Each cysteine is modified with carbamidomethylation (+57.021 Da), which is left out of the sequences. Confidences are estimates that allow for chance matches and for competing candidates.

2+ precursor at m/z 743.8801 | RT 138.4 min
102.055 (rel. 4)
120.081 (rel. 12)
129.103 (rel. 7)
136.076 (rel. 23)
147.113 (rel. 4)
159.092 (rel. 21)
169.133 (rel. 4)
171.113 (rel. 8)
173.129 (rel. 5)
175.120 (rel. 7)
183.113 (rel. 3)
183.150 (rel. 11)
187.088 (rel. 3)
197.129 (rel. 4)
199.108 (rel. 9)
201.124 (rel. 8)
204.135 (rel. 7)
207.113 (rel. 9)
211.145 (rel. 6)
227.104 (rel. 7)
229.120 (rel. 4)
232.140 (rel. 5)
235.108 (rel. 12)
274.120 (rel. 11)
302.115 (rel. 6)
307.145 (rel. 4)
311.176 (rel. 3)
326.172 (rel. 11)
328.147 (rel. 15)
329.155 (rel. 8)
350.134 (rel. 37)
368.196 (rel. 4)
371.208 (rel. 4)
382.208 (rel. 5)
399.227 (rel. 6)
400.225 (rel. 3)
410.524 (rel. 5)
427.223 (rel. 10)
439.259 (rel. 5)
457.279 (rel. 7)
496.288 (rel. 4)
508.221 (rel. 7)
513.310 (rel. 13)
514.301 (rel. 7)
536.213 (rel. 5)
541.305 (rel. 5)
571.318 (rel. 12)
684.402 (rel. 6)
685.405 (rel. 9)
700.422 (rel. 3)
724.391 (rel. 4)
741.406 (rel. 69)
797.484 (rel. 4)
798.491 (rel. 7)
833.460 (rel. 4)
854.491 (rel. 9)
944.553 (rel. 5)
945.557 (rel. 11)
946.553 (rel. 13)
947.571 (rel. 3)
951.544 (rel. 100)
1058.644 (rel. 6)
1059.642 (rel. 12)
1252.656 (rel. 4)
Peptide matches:
1. YADWPLPMPAIGR [secure, 99%]
PTMs: none | Elemental formula: C70H103N17O17S | Precursor error: +1.2 ppm | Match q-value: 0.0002 | Observed mass: 1485.746 Da | Order not fixed by the main ion series: Y1-A2, P7-M8, P9-I11
Interpreted peaks: y9 (951.544), y7 (741.406), b3 (350.134), imm(Y) (136.076), imm(W) (159.092), y5 (513.310), b2 (235.108), internal-PL-CO (183.150), internal-DW-CO (274.120), a2 (207.113), y8 (854.491), internal-IG (171.113), y1 (175.120), a4 (508.221), internal-PL (211.145), internal-DW (302.115), y2 (232.140), b4 (536.213), y5-NH3 (496.288), y7++ (371.208), y11 (1252.656)
Likely also present: TPEVLFLLGGPGVGK, 2+, precursor 742.43. Ions: y1 (147.113), b2 (199.108), y2 (204.135), b3 (328.147), y5 (457.279), y6 (514.301), y7 (571.318), y8 (684.402), y9 (797.484), y10 (944.553)

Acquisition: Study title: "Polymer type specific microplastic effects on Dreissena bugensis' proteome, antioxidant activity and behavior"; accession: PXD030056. This sample is of Dreissena rostriformis bugensis origin. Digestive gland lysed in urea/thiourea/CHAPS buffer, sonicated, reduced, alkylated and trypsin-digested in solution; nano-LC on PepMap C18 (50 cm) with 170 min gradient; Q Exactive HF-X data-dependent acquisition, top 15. Sample details: material: digestive gland. The digest was prepared with trypsin. Mass spectrometer: Q Exactive HF-X.